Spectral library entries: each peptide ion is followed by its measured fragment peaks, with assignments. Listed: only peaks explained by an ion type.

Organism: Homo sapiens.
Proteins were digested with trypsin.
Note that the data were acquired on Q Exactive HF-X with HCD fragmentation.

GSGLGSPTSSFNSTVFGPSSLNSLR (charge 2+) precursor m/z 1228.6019
175.119: 18 = y1
184.071: 5 = b3-H2O
287.171: 8 = a4
288.202: 5 = y2
315.166: 6 = b4
375.235: 11 = y3
431.225: 9 = a6
441.210: 20 = b6-H2O
459.219: 7 = b6
489.277: 17 = y4
602.360: 7 = y5
639.306: 7 = b8-H2O
657.321: 5 = b8
689.398: 9 = y6
726.338: 6 = b9-H2O
744.344: 4 = b9
813.364: 4 = b10-H2O
831.377: 4 = b10
873.475: 33 = y8
913.471: 4 = y9-NH3
930.499: 100 = y9
960.433: 5 = b11-H2O
990.985: 5 = y19-NH3++
999.503: 27 = y19++
1060.543: 4 = y10-NH3
1077.567: 96 = y10
1176.637: 24 = y11
1219.588: 4 = parent-H2O++
1220.091: 7 = parent-NH3++
1277.677: 18 = y12
1361.616: 5 = b15-H2O
1364.706: 23 = y13
1478.750: 25 = y14
1509.673: 5 = b16-NH3
1625.826: 15 = y15
1712.852: 20 = y16
1799.903: 16 = y17
1997.992: 28 = y19
Conf.: 99%

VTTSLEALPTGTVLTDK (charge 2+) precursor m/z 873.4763
129.102: 33 = y1-H2O
130.086: 9 = y1-NH3
147.112: 16 = y1
173.127: 13 = a2
183.112: 9 = b2-H2O
201.123: 20 = b2
284.158: 14 = b3-H2O
363.186: 7 = y3
371.189: 10 = b4-H2O
456.244: 6 = internal PTGTV
466.258: 8 = y9++
476.266: 16 = y4
569.328: 8 = internal PTGTVL
684.353: 6 = b7-H2O
702.358: 6 = b7
913.485: 6 = y9-H2O
931.508: 100 = y9
1044.594: 21 = y10
1115.632: 20 = y11
1244.683: 17 = y12
Conf.: 99%